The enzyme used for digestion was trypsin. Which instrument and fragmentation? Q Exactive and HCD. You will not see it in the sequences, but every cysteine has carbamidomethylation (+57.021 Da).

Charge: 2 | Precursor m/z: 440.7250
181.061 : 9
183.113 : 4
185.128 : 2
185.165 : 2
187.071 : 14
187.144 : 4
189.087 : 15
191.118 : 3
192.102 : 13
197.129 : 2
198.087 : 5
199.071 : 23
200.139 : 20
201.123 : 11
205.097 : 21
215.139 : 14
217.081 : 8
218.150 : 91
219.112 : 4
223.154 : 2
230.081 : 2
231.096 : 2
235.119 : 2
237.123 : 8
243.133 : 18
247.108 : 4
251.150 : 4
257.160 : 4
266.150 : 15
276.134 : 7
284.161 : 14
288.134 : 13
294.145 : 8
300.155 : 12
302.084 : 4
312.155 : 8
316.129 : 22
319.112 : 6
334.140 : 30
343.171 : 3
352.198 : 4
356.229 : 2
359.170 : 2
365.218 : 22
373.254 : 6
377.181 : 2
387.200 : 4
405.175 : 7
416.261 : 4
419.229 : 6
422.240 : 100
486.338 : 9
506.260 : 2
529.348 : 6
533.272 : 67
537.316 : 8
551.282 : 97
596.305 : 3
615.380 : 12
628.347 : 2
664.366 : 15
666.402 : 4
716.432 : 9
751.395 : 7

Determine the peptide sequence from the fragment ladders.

For the precursor at m/z 440.7250 in charge state 2+, the neutral mass is 879.435 Da.

y series from the C-terminal end, starting value H2O + H+ (19.018):
y2 218.150: +199.132 = a gap, perhaps A + K
y3 365.218: +147.068 = F
y4 422.240: +57.022 = G
y5 551.282: +129.042 = E
y6 664.366: +113.084 = L/I
y7 751.395: +87.029 = S
Step from the last y ion to MH+: 129.05 = E

These steps get as far as ESLEGF[gap 199.132], leaving the gaps open. Read L as L or I.

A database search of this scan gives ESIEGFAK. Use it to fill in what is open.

199.132 = AK (calculated 199.132)
The whole peptide comes to 879.434 Da, against 879.435 measured.

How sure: 99%
Fragment annotation:
* 187.071 = int. EG
* 189.087 = a2
* 191.118 = int. FA-CO
* 199.071 = b2-H2O
* 200.139 = y2-H2O
* 201.123 = y2-NH3
* 205.097 = int. GF
* 215.139 = int. IE-CO
* 217.081 = b2
* 218.150 = y2
* 219.112 = int. FA
* 243.133 = int. IE
* 276.134 = int. GFA
* 300.155 = int. IEG
* 312.155 = b3-H2O
* 316.129 = int. EGF-H2O
* 334.140 = int. EGF
* 365.218 = y3
* 405.175 = int. EGFA
* 422.240 = y4
* 533.272 = y5-H2O
* 551.282 = y5
* 664.366 = y6
* 751.395 = y7